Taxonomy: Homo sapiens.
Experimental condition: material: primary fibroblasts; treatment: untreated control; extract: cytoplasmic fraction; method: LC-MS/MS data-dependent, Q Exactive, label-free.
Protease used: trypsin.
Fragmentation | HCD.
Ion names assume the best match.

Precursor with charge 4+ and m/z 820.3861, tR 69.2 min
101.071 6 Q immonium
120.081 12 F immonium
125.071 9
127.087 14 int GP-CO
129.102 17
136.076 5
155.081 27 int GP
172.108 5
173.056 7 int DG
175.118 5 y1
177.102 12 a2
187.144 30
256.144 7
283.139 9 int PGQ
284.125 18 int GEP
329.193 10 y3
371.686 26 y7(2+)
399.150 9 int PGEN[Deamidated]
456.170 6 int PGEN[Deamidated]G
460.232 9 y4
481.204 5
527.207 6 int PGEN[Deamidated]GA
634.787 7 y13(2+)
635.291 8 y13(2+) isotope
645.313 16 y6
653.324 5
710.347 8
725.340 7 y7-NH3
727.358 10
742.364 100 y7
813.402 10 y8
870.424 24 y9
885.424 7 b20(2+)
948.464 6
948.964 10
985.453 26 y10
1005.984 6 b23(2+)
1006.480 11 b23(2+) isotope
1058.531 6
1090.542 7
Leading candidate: GFSGLDGAKGDAGPAGPKGEPGSPGEN[Deamidated]GAPGQMGPR
ID confidence: 0.90
Modified residues: deamidation on N27 | Formula: C137H212N42O50S | Theoretical neutral mass: 3277.5058 Da | Error: +2.9 ppm | Explained intensity: 76% | Bond coverage: 10 of 35 | Protein: Collagen alpha-1(I) chain (COL1A1, P02452) | Protein positions: 269-304